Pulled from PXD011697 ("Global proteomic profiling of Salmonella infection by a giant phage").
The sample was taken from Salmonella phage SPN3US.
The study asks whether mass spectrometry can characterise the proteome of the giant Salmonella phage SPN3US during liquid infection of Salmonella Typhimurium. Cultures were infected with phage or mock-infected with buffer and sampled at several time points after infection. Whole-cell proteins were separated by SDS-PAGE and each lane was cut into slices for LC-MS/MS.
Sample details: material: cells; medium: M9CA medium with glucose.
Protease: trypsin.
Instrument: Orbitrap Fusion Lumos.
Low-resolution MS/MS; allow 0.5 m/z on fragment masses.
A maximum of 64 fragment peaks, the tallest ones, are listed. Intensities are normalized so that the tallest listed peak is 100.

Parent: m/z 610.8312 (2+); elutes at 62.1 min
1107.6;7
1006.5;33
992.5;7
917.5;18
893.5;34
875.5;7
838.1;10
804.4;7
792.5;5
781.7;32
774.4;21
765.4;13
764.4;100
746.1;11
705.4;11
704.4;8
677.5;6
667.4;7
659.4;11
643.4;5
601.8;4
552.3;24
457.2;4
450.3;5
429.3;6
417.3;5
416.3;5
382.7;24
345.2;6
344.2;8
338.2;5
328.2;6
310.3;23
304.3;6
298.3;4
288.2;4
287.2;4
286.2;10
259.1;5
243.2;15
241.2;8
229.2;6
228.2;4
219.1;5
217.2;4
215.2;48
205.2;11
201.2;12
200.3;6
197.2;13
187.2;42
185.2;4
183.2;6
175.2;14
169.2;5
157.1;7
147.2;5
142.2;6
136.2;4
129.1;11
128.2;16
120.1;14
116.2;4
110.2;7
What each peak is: 175.2: y1 +R | 338.2: y2 +Y | 552.3: y4 +TL | 667.4: y5 +D | 764.4: y6 +P | 382.7: y6^2+ | 893.5: y7 +E | 1006.5: y8 +I | 1107.6: y9 +T | 215.2: b2 +LT | 328.2: b3 +I | 457.2: b4 +E | 157.1: y1-H2O | 875.5: y7-H2O | 197.2: b2-H2O | 310.3: b3-H2O | 187.2: a2 | 429.3: a4 | 601.8: parent-H2O^2+ | 136.2: imm(Y) | 765.4: y6 isotope
Likeliest peptide: LTIEPDTLYR, probability 99%
Theoretical neutral mass: 1219.6449 Da; Explained intensity: 54%; Bond coverage: 8 of 9; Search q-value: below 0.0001; From protein: Putative virion structural protein 2 (SPN3US_0048, G5DEE1); Taxon: Salmonella phage; Measured neutral mass: 1219.648 Da; Order not fixed by the main ion series: T7-L8